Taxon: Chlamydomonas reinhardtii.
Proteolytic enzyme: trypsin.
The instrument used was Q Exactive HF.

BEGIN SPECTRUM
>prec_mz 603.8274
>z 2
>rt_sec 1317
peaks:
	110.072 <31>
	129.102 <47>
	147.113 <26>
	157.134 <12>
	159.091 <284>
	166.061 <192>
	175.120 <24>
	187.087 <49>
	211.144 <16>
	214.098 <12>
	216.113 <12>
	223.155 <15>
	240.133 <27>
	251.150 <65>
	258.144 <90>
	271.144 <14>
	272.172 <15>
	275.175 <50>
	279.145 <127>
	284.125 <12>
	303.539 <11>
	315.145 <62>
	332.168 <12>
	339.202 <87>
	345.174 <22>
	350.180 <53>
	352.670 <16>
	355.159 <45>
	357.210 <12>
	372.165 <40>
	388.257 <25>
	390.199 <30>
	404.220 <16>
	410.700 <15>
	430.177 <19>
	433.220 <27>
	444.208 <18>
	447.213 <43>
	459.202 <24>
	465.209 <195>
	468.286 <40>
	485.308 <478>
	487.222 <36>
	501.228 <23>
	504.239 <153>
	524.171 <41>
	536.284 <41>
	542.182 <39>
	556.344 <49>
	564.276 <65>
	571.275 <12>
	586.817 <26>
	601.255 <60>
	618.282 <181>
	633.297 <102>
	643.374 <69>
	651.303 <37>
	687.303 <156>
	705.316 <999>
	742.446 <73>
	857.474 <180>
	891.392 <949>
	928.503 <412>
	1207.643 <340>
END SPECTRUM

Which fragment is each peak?
147.113 y1, 275.175 y2, 388.257 y3, 485.308 y4, 556.344 y5, 643.374 y6, 742.446 y7, 857.474 y8, 928.503 y9, 166.061 b1, 279.145 b2, 350.180 b3, 465.209 b4, 564.276 b5, 651.303 b6, 129.102 y1-H2O, 258.144 y2-NH3, 468.286 y4-NH3, 332.168 b3-H2O, 633.297 b6-H2O, 352.670 b7-H2O^2+, 251.150 a2, 536.284 a5, 339.202 PLQ internal, 110.072 imm H

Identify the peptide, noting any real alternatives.
[Formyl]-HIADVSAPLQK
Est. probability: 90%

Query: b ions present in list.
b1, b2, b3, b4, b5 and b6.

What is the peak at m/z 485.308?
mz=485.308; ion=y4; description=the last 4 residues (PLQK), charge 1+

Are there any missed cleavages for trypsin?
No, none.

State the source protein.
Peptidase M24 domain-containing protein (CHLRE_13g604650v5, A8JAW4), residues 159 to 169.